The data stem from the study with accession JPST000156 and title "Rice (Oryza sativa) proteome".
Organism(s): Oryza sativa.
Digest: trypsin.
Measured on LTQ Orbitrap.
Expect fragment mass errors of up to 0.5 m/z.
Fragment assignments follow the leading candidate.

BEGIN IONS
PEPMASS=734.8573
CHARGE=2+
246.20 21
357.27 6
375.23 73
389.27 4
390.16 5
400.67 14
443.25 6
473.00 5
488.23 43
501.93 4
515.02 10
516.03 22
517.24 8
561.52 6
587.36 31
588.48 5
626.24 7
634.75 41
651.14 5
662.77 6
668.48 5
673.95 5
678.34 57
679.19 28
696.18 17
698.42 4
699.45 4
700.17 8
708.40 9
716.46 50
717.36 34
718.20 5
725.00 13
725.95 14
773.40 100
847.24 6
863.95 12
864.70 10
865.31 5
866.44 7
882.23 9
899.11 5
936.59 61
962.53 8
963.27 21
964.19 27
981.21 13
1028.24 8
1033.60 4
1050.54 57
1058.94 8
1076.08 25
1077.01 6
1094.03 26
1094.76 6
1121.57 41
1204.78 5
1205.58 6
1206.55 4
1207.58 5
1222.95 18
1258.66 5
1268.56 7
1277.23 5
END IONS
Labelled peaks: [(246.20, "y(2)+"), (375.23, "y(3)+"), (488.23, "y(4)+"), (587.36, "y(5)+"), (716.46, "y(6)+"), (773.40, "y(7)+"), (936.59, "y(8)+"), (1050.54, "y(9)+"), (1121.57, "y(10)+"), (561.52, "y(10)++"), (1268.56, "y(11)+"), (634.75, "y(11)++"), (696.18, "b(6)+"), (882.23, "b(8)+"), (357.27, "y(3)-H2O+"), (698.42, "y(6)-H2O+"), (1033.60, "y(9)-NH3+"), (678.34, "b(6)-H2O+"), (865.31, "b(8)-NH3+"), (1205.58, "b(11)-H2O+"), (725.95, "p-H2O++"), (588.48, "y(5)+ isotope"), (679.19, "b(6)-H2O+ isotope")]
Top hit: EAFANYGEVIEAR
Posterior probability: 99%
Chemical formula: C65H97N17O22
Calculated mass: 1467.6994 Da
Mass error: +0.4 ppm
Cleavages seen: 10 of 12
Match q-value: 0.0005
Precursor neutral mass: 1467.700 Da
Residues the ladder does not order: E1-A2, A12-R13